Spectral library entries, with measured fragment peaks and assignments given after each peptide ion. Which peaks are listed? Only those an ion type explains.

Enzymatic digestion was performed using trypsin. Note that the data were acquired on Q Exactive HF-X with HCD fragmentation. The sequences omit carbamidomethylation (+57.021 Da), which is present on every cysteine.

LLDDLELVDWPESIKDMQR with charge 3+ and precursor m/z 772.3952
159.093 11 imm W
173.131 39 internal-SI-28
175.122 9 y1
199.183 100 a2
201.126 18 internal-SI
215.143 6 internal-LE-28
227.178 34 b2
229.122 10 internal-LD
243.139 14 internal-LE
328.192 9 internal-LVD
342.208 15 b3
344.149 23 internal-LDD
358.166 8 internal-DLE
429.241 5 a4
434.221 12 y3
457.234 28 b4
473.193 20 internal-DDLE
542.325 6 a5
549.254 8 y4
552.286 30 y9^2+
570.318 8 b5
645.328 31 y10^2+
677.347 10 y5
699.363 9 b6
702.843 19 y11^2+
752.376 26 y12^2+
808.925 25 y13^2+
864.434 7 y14-18^2+
873.443 22 y14^2+
877.475 11 y7
929.974 11 y15^2+
987.504 13 y16^2+
1045.014 31 y17^2+
1101.552 8 y18^2+
1103.567 65 y9
1289.643 15 y10
1404.687 20 y11
1503.742 5 y12
Reliability: strong